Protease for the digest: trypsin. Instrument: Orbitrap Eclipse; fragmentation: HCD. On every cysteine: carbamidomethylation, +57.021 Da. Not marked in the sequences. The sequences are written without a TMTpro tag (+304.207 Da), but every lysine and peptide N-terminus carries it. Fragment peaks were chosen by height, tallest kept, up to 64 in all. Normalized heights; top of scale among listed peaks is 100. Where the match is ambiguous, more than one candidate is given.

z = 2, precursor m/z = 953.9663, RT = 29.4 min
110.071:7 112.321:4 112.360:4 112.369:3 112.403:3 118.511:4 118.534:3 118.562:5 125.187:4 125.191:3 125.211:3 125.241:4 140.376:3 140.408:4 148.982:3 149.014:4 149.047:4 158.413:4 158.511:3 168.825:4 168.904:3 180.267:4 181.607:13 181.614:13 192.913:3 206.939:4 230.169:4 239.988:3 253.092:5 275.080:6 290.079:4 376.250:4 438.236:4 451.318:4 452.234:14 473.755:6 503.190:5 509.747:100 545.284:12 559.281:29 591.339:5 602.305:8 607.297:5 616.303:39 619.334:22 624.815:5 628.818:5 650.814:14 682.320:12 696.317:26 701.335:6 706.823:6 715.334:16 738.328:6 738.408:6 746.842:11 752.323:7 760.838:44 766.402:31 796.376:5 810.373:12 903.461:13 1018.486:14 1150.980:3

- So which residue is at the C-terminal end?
  Valine, V.

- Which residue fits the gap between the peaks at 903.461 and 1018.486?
  The interval measures 115.025 and matches aspartate (D), residue mass 115.027.

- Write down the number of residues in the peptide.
  It contains 14 residues.

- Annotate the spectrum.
  376.250 [b_1 +A], 619.334 [b_3 +NE], 766.402 [b_4 +F], 903.461 [b_5 +H], 1018.486 [b_6 +D], 559.281 [b_7(2+) +V], 616.303 [b_8(2+) +N], 696.317 [b_9(2+) +C], 760.838 [b_10(2+) +E], 810.373 [b_11(2+) +V], 602.305 [b_3-NH3], 607.297 [b_8-H2O(2+)], 752.323 [b_10-NH3(2+)], 591.339 [a_3], 738.408 [a_4], 253.092 [int. HD], 275.080 [int. NC], 290.079 [int. CE], 503.190 [int. VNCE], 110.071 [H immonium]

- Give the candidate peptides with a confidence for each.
  1) ANEFHDVNCEVVAV [0.99]

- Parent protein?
  Thioredoxin-dependent peroxide reductase, mitochondrial (PRDX3, P30048), residues 119 to 132.

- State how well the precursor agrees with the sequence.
  The calculated m/z equals 953.9681; accordingly, the error equals -1.8 ppm.

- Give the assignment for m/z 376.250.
  m/z: 376.250 | Ion: b_1 | Description: the first residue (A), charge 1+

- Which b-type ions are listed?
  b1, b3, b4, b5, b6, b7, b8, b9, b10 and b11.